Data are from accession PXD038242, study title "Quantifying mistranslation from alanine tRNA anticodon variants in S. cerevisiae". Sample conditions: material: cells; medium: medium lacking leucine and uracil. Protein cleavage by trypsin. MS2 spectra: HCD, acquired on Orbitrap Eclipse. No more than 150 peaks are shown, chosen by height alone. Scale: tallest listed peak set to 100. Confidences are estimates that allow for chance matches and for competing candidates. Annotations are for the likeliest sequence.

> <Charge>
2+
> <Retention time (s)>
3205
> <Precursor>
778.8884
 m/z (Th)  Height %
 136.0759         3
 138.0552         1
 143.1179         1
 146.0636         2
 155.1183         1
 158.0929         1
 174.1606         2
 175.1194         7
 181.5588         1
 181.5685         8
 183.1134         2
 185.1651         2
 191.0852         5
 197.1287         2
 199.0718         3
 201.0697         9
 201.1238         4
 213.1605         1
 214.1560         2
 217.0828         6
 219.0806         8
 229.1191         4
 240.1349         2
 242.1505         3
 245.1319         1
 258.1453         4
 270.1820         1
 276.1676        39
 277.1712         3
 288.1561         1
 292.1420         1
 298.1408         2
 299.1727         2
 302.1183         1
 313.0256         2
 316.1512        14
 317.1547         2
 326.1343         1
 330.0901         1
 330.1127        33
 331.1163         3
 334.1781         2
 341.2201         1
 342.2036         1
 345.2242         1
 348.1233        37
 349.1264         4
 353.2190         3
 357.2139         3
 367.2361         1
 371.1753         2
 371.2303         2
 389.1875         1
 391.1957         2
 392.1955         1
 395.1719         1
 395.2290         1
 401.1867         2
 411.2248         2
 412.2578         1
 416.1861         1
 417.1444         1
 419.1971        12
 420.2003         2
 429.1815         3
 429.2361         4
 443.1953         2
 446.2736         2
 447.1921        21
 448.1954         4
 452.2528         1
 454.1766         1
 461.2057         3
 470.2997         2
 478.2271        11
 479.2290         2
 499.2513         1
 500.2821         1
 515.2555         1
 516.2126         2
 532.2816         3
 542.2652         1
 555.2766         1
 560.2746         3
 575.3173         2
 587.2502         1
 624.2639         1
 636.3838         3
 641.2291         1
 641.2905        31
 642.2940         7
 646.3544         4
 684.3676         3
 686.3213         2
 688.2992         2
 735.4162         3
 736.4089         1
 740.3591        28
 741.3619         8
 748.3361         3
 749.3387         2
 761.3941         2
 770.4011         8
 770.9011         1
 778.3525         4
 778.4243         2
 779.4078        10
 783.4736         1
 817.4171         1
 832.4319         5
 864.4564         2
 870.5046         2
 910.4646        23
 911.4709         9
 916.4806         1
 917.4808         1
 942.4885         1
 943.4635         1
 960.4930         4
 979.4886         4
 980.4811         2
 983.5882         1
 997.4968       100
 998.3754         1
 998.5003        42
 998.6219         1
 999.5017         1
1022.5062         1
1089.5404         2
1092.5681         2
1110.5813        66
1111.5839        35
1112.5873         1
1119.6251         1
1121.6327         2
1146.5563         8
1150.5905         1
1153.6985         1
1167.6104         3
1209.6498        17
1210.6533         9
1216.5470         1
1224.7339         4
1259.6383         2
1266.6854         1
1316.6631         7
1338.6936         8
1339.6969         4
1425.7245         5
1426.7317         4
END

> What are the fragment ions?
175.1194: y1
276.1676: y2
391.1957: y3
478.2271: y4
641.2905: y5
740.3591: y6
910.4646: y7
997.4968: y8
499.2513: y8^2+
1110.5813: y9
1209.6498: y10
1338.6936: y11
1425.7245: y12
219.0806: b2
348.1233: b3
447.1921: b4
560.2746: b5
817.4171: b7
916.4806: b8
158.0929: y1-NH3
624.2639: y5-NH3
979.4886: y8-H2O
1092.5681: y9-H2O
201.0697: b2-H2O
330.1127: b3-H2O
429.1815: b4-H2O
542.2652: b5-H2O
191.0852: a2
419.1971: a4
532.2816: a5
183.1134: internal IS-H2O
185.1651: internal VI-CO
199.0718: internal SE-H2O
201.1238: internal IS
213.1605: internal VI
217.0828: internal SE
229.1191: internal EV
240.1349: internal SK(ac)-H2O
258.1453: internal SK(ac)
270.1820: internal K(ac)V
298.1408: internal SEV-H2O
316.1512: internal SEV
342.2036: internal EVI
353.2190: internal ISK(ac)-H2O
357.2139: internal SK(ac)V
371.2303: internal ISK(ac)
429.2361: internal SEVI
470.2997: internal VISK(ac)
136.0759: immonium Y
143.1179: immonium K(ac)
277.1712: y2 13C
317.1547: internal SEV 13C
331.1163: b3-H2O 13C
349.1264: b3 13C
392.1955: y3 13C
420.2003: a4 13C
448.1954: b4 13C
479.2290: y4 13C
642.2940: y5 13C
741.3619: y6 13C
911.4709: y7 13C
917.4808: b8 13C
998.5003: y8 13C
999.5017: y8 13C2
1111.5839: y9 13C
1112.5873: y9 13C2
1210.6533: y10 13C
1339.6969: y11 13C
1426.7317: y12 13C

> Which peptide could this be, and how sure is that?
MSEVISK(ac)VYSDTR [0.99]

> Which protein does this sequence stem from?
Protein-lysine N-methyltransferase EFM5 (EFM5, P53200), residues 205 to 217.

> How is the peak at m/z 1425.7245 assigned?
The m/z 1425.7245 peak is y12, meaning the last 12 residues (SEVISKVYSDTR), charge 1+.

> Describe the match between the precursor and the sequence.
From the calculated m/z, 778.8849, an error of +4.5 ppm follows.